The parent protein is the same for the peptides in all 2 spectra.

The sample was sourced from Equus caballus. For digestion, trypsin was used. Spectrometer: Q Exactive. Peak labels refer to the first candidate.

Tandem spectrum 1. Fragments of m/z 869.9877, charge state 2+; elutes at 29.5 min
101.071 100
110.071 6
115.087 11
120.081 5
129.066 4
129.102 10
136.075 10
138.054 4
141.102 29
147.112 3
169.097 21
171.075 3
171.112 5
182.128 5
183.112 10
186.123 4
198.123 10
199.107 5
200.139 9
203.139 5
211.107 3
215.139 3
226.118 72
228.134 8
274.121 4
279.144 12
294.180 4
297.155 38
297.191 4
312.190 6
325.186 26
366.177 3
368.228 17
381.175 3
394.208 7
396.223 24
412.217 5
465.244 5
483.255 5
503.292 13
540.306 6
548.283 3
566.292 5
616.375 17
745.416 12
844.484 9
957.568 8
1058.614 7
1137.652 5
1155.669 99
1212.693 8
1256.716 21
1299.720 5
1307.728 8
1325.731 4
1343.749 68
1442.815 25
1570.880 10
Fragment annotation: 503.29: y5, 616.38: y6 +I, 745.42: y7 +E, 844.48: y8 +V, 957.57: y9 +L, 1058.61: y10 +T, 1155.67: y11 +P, 1256.72: y12 +T, 1343.75: y13 +S, 1442.82: y14 +V, 1570.88: y15 +Q, 169.10: b2 +AP, 297.16: b3 +Q, 396.22: b4 +V, 483.26: b5 +S, 171.11: y2-18, 1137.65: y11-18, 1325.73: y13-18, 279.14: b3-18, 465.24: b5-18, 566.29: b6-18, 141.10: a2, 368.23: a4, 198.12: internal-PQ-28, 199.11: internal-TP, 200.14: internal-QV-28, 215.14: internal-TL, 226.12: internal-PQ, 228.13: internal-QV, 294.18: internal-PTL-18, 312.19: internal-PTL, 325.19: internal-PQV, 412.22: internal-PQVS, 101.07: immonium Q
Peptide call: APQVSTPTLVEIGRTLG
ID confidence: 99%

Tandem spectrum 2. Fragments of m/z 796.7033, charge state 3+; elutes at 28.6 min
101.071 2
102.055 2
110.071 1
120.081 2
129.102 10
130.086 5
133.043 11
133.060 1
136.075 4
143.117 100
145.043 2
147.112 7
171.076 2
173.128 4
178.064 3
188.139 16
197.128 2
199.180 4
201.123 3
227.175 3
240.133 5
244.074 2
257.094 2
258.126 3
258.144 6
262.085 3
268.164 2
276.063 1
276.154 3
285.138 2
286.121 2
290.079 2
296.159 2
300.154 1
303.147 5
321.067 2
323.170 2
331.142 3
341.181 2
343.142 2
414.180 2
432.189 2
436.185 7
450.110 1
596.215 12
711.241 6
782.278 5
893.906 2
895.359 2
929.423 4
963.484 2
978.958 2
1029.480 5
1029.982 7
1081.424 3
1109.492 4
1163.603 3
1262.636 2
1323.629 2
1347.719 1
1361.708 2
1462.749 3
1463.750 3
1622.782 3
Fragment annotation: 147.11: y1 +K, 276.15: y2 +E, 436.19: y3 +C(cam), 596.22: y4 +C(cam), 711.24: y5 +D, 782.28: y6 +A, 895.36: y7 +L, 1081.42: y9 +GE, 893.91: y15^2, 929.42: y16^2 +A, 978.96: y17^2 +V, 1029.48: y18^2 +T, 1109.49: y19^2 +C(cam), 331.14: b2 +(cam)-LC(cam), 432.19: b3 +T, 129.10: y1-18, 130.09: y1-17, 258.14: y2-18, 414.18: b3-18, 143.12: a1, 303.15: a2, 173.13: internal-TV-28, 201.12: internal-TV, 244.07: internal-C(cam)T-18, 262.09: internal-C(cam)T, 276.06: internal-DC(cam), 290.08: internal-C(cam)E, 300.15: internal-GEL, 321.07: internal-C(cam)C(cam), 450.11: internal-C(cam)C(cam)E, 102.06: immonium E, 133.04: immonium C(cam), 136.08: immonium Y, 1029.98: y18^2+i
Peptide call: (cam)-LC(cam)TVATLRATYGELADC(cam)C(cam)EK
ID confidence: 85%

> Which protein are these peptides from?
Albumin (ALB, P35747).

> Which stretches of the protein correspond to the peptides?
LCTVATLRATYGELADCCEK (98-117), APQVSTPTLVEIGRTLG (438-454).

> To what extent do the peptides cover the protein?
37 out of 607 residues (6%).